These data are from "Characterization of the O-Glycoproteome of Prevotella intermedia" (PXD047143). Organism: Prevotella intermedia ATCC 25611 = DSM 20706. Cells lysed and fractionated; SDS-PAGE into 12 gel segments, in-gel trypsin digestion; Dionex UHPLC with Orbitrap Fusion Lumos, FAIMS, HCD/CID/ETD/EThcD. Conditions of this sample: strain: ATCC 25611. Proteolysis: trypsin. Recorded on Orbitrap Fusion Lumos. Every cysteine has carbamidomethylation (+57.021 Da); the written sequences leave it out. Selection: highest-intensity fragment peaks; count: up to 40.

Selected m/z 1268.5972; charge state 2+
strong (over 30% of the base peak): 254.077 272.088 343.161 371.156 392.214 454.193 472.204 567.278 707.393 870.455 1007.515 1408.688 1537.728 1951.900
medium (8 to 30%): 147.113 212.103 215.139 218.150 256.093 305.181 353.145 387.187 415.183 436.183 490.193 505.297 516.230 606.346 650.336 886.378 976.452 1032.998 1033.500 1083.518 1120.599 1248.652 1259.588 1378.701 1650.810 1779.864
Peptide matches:
  (+42.01)-NDVTLGDEIECQIHYTTISSAK, probability 90%
PTMs: acetylation on the N-terminus
Calculated monoisotopic mass: 2535.1799 Da
Precursor error: -0.0 ppm
Bonds covered: 19 of 21
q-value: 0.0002
Precursor neutral mass: 2535.180 Da
Order not shown by the fragments: N1-D2, G6-D7
Fragment matches: 147.113 [y1], 215.139 [TL internal], 218.150 [y2], 254.077 [b2-H2O], 272.088 [b2], 305.181 [y3], 343.161 [a3], 353.145 [b3-H2O], 371.156 [b3], 387.187 [TLGD internal], 392.214 [y4], 415.183 [LGDE internal], 454.193 [b4-H2O], 472.204 [b4], 505.297 [y5], 567.278 [b5-H2O], 606.346 [y6], 707.393 [y7], 870.455 [y8], 886.378 [b8], 976.452 [y17 2+], 1007.515 [y9], 1032.998 [y18 2+], 1033.500 [y18 2+ 13C], 1083.518 [y19 2+], 1120.599 [y10], 1248.652 [y11], 1259.588 [prec-H2O 2+], 1408.688 [y12], 1537.728 [y13], 1650.810 [y14], 1779.864 [y15], 1951.900 [y17]